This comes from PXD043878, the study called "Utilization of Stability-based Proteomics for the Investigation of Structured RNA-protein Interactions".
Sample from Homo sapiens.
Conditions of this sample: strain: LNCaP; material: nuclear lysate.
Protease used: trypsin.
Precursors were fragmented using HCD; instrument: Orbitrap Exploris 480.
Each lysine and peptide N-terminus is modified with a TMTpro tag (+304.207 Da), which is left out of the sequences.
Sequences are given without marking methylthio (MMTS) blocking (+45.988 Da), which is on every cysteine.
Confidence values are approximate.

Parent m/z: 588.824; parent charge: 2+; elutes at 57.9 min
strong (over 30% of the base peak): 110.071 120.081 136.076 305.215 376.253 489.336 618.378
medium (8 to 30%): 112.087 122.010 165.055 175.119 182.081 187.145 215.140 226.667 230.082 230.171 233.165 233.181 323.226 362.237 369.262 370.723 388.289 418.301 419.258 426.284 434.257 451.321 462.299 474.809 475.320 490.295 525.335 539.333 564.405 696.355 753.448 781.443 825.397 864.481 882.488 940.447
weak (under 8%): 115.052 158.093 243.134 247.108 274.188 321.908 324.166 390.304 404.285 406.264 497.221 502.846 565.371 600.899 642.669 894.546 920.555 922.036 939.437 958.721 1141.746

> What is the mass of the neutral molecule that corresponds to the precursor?
1175.633 Da, obtained as 2 × (m/z − 1.00728).

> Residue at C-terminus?
Residue: tyrosine (Y).

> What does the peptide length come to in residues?
7 residues long.

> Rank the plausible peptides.
1) ALEYTIY [0.98]

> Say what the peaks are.
618.378 b3; 136.076 immonium Y; 376.253 b1; 489.336 b2; 305.215 intact tag; 864.481 b5-H2O; 781.443 b4; 182.081 y1; 753.448 a4; 882.488 b5

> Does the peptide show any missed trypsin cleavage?
There are none.

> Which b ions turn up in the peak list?
b1, b2, b3, b4 and b5.